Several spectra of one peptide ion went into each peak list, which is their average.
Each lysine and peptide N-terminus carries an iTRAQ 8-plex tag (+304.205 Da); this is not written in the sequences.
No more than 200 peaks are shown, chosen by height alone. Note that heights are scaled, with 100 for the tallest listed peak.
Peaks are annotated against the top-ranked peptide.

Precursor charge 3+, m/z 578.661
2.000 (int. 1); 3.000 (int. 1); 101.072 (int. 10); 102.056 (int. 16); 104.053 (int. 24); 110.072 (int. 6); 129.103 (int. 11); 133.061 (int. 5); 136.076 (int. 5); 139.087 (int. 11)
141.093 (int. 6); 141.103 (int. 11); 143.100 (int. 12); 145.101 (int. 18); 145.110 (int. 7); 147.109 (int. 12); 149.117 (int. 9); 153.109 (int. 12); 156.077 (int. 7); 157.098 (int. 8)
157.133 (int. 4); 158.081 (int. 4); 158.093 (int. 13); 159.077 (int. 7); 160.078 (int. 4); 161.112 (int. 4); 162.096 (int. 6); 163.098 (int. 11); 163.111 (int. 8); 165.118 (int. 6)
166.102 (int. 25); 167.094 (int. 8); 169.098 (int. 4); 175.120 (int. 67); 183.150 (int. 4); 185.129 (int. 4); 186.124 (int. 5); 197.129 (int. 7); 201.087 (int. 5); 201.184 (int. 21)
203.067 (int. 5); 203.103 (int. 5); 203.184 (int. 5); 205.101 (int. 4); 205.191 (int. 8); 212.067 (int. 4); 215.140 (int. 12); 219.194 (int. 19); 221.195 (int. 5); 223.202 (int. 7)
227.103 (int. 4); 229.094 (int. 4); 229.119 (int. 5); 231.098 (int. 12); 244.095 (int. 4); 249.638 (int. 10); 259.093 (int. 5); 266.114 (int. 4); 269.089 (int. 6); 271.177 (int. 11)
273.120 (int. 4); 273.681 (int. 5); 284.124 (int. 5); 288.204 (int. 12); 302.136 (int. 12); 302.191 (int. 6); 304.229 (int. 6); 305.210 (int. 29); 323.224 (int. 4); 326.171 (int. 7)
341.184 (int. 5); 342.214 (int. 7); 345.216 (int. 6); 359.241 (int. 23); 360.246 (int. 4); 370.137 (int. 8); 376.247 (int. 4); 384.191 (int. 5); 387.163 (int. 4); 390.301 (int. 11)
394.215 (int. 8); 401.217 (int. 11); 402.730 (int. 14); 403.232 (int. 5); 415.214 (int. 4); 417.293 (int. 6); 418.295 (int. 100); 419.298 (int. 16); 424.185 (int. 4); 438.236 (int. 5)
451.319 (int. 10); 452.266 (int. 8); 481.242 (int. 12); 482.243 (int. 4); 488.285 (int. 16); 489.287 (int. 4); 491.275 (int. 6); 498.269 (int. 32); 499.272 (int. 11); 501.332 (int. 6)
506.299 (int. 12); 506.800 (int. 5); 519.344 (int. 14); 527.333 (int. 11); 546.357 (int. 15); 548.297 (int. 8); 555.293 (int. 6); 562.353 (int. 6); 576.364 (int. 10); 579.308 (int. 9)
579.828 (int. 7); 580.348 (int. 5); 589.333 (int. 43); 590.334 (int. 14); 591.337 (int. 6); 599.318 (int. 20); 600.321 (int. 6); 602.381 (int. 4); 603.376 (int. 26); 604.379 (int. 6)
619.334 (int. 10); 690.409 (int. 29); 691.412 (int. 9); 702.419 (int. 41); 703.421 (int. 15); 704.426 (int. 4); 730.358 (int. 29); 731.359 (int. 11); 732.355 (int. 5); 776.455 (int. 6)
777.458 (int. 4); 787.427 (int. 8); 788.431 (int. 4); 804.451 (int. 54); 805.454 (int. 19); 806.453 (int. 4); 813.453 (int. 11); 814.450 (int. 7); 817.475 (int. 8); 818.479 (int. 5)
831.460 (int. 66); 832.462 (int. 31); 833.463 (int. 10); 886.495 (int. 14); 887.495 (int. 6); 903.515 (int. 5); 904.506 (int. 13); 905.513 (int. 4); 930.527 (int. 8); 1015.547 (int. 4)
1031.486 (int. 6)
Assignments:
102.06,immonium E
157.13,AL-CO internal
158.09,y1-NH3
159.08,TG internal
175.12,y1
185.13,AL internal
197.13,IT-H2O internal
201.09,EA internal
203.10,TE-CO internal
215.14,IT internal
229.09,NN internal
229.12,VE internal
231.10,TE internal
271.18,y2-NH3
273.12,TGN internal
284.12,TEA-H2O internal
288.20,y2
302.14,TEA internal
305.21,whole tag
342.21,y3-NH3
359.24,y3
360.25,y3 isotope
387.16,TGNN internal
390.30,a1
415.21,ITEA internal
418.30,b1
419.30,b1 isotope
488.29,y4
489.29,y4 isotope
501.33,b2-H2O
519.34,b2
576.36,b3
589.33,y5
590.33,y5 isotope
591.34,y5 2nd isotope
599.32,y11-H2O^2+
690.41,b4
691.41,b4 isotope
702.42,y6
703.42,y6 isotope
704.43,y6 2nd isotope
776.46,a5
777.46,a5 isotope
787.43,b5-NH3
788.43,b5-NH3 isotope
804.45,b5
805.45,b5 isotope
806.45,b5 2nd isotope
813.45,y7-H2O
814.45,y7-H2O isotope
831.46,y7
832.46,y7 isotope
833.46,y7 2nd isotope
886.50,b6-NH3
887.50,b6-NH3 isotope
903.52,b6
930.53,y8
1015.55,b7-NH3
Best match: ITGNNVEITEALR
Match probability: 0.99
Share of listed intensity explained: 53%; Backbone bonds with an ion: 12 of 12; Order taken from the database: none

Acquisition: The sample is from Escherichia coli. Fragmented using HCD.